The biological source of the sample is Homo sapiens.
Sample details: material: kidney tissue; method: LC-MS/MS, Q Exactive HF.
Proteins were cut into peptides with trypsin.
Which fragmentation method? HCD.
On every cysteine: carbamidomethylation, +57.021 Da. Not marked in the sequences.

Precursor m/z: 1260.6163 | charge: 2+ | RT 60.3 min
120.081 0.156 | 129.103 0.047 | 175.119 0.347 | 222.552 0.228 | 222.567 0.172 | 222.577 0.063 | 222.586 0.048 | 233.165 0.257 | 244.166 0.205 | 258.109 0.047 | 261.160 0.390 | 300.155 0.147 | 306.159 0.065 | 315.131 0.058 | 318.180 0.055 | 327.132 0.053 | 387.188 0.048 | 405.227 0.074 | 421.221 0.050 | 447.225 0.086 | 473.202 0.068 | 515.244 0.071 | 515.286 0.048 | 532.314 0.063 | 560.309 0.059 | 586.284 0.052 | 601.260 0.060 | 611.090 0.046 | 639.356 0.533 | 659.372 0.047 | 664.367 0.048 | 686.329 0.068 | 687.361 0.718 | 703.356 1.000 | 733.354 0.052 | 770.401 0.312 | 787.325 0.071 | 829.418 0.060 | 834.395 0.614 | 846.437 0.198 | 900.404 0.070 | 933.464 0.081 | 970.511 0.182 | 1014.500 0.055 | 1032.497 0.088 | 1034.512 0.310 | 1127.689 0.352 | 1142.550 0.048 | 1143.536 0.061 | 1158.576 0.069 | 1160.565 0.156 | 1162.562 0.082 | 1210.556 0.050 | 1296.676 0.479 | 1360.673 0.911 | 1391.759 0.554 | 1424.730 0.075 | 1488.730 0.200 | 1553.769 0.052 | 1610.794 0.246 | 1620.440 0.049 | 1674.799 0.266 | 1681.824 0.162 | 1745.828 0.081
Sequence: FIIGESQAGEQPTQTVM[Oxidation]PGQVMR
Certainty: low
Lower-ranked matches: FIIGESQAGEQPTQTVMPGQVM[Oxidation]R - low
The doubt is over which residue is modified.
From protein: Gephyrin (GPHN, Q9NQX3) | Position in protein: 388-410 | Protein's organism: Homo sapiens
Marked peaks, taking the likeliest candidate:
m/z 120.081: imm(F)
m/z 175.119: y1
m/z 233.165: a2
m/z 258.109: EQ internal
m/z 261.160: b2
m/z 300.155: IGE internal
m/z 306.159: y2
m/z 315.131: GEQ internal
m/z 387.188: IGES internal
m/z 405.227: y3
m/z 532.314: a5
m/z 560.309: b5
m/z 687.361: y6
m/z 770.401: y7-64
m/z 834.395: y7
m/z 846.437: b8
m/z 933.464: y8
m/z 970.511: y9-64
m/z 1014.500: b10-18
m/z 1032.497: b10
m/z 1034.512: y9
m/z 1142.550: b11-18
m/z 1143.536: b11-17
m/z 1160.565: b11
m/z 1162.562: y10
m/z 1296.676: y12-64
m/z 1360.673: y12
m/z 1424.730: y13-64
m/z 1488.730: y13
m/z 1553.769: y14-64
m/z 1610.794: y15-64
m/z 1674.799: y15
m/z 1681.824: y16-64
m/z 1745.828: y16